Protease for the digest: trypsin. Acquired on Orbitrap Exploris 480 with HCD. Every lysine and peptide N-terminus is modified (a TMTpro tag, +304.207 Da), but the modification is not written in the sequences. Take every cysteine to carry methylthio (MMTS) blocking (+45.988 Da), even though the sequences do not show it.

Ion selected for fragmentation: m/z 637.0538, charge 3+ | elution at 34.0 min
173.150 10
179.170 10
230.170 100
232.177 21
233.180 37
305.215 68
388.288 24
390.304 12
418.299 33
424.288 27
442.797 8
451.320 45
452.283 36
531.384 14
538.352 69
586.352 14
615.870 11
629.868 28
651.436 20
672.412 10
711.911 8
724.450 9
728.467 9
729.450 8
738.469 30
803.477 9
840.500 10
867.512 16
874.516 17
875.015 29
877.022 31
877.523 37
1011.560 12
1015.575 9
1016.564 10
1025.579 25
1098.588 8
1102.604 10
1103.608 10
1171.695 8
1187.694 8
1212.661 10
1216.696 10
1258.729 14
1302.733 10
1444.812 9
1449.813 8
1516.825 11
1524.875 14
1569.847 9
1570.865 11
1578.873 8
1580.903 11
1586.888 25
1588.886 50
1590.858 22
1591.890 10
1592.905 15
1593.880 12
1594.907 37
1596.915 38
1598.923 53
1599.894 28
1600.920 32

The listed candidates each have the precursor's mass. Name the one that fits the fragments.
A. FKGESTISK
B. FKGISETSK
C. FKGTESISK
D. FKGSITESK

C fits best.

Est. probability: 99%
Annotation:
y2: 538.352
cleaved tag: 305.215
y1: 451.320
b1: 452.283
y4: 738.469
b6²⁺: 629.868
a1: 424.288
y7: 1025.579
y3: 651.436
y5: 867.512
b5²⁺: 586.352
b6: 1258.729
b5: 1171.695
y8²⁺: 729.450
b2²⁺: 442.797